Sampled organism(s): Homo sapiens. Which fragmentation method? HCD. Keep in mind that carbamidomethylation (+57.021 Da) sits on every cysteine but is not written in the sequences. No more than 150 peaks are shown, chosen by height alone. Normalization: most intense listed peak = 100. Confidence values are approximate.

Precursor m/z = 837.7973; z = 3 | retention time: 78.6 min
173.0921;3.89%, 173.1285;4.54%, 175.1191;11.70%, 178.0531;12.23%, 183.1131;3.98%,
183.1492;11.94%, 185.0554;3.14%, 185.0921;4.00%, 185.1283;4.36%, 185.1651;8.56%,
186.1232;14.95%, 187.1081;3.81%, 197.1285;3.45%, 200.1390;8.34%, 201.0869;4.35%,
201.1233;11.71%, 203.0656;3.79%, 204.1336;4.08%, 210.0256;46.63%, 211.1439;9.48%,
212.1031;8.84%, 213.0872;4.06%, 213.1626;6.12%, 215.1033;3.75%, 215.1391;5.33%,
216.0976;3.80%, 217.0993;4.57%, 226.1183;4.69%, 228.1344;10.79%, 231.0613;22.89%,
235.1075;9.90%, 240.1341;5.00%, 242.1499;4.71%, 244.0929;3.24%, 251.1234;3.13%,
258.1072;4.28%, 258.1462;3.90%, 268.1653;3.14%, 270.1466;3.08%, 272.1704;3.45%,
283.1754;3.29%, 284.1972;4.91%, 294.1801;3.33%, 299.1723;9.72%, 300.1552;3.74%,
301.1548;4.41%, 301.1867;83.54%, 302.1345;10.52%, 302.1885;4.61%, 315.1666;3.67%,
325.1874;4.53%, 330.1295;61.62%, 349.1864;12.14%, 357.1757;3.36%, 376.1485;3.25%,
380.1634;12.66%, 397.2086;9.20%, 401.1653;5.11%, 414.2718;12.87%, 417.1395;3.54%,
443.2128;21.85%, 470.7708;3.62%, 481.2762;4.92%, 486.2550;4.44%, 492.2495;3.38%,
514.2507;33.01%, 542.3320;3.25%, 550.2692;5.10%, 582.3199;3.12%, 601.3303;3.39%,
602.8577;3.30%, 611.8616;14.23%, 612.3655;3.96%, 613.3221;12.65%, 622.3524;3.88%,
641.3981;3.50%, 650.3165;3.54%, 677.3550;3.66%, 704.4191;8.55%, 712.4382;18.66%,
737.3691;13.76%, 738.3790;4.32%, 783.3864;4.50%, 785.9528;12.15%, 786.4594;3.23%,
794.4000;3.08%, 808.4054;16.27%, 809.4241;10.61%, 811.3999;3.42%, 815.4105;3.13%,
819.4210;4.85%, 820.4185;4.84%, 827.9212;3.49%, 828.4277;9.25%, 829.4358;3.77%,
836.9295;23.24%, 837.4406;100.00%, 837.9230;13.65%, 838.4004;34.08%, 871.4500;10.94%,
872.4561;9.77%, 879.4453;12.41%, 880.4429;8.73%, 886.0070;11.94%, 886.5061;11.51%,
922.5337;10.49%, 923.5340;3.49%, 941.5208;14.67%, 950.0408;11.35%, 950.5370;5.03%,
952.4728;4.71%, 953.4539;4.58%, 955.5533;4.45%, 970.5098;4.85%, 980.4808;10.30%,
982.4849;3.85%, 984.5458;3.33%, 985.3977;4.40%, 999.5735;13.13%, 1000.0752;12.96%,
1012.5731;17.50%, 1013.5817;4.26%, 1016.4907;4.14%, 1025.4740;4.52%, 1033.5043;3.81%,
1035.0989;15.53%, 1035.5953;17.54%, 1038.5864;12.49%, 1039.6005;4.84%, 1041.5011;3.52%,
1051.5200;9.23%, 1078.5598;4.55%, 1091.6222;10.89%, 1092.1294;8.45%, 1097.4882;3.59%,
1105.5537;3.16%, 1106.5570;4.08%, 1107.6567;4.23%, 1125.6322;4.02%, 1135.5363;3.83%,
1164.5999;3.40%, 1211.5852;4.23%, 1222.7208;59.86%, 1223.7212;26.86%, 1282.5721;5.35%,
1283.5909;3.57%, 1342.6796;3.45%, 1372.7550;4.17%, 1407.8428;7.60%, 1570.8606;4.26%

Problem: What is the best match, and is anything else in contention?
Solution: DDVLAVQSLYGKPLGGSVAVQLPGK
P(correct): 99%

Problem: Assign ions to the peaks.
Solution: 301.1867 [y3], 330.1295 [b3], 1222.7208 [y13], 514.2507 [b5], 1223.7212 [y13 isotope], 231.0613 [b2], 443.2128 [b4], 712.4382 [y7], 1035.5953 [y21++ isotope], 1012.5731 [y11], 1035.0989 [y21++], 186.1232 [y2-H2O], 941.5208 [y19-NH3++], 611.8616 [y13++], 999.5735 [y20++], 1000.0752 [y20++ isotope], 414.2718 [y4], 613.3221 [b6], 785.9528 [y16++], 349.1864 [int(YGK)], 183.1492 [int(PL-CO)], 886.0070 [y18++], 201.1233 [int(SL)], 886.5061 [y18++ isotope], 950.0408 [y19++], 1091.6222 [y22++], 228.1344 [int(VQ)], 302.1345 [a3], 299.1723 [int(AVQ)], 211.1439 [int(PL)], 704.4191 [y15++], 1092.1294 [y22++ isotope], 200.1390 [int(VQ-CO)], 1407.8428 [y15], 950.5370 [y19++ isotope], 240.1341 [int(SVA-H2O)], 284.1972 [int(VLA)], 242.1499 [int(QL)], 302.1885 [y3 isotope], 173.1285 [int(SL-CO)], 325.1874 [int(PLGG)], 955.5533 [y10], 486.2550 [a5], 185.1283 [int(LA)], 1013.5817 [y11 isotope], 1107.6567 [y12-H2O], 204.1336 [y2], 183.1131 [int(SL-H2O)], 612.3655 [y13++ isotope], 258.1462 [int(SVA)], 187.1081 [y2-NH3], 216.0976 [int(QS)], 203.0656 [a2], 215.1033 [int(DV)], 315.1666 [int(VQS)], 641.3981 [y6], 492.2495 [int(QSLY)], 602.8577 [y13-H2O++], 283.1754 [y3-H2O], 542.3320 [y5], 786.4594 [y16++ isotope], 268.1653 [int(PLG)]

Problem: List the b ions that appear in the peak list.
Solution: b2, b3, b4, b5 and b6.

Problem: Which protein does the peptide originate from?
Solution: Matrix metalloproteinase-28 (MMP28, Q9H239), residues 274 to 298.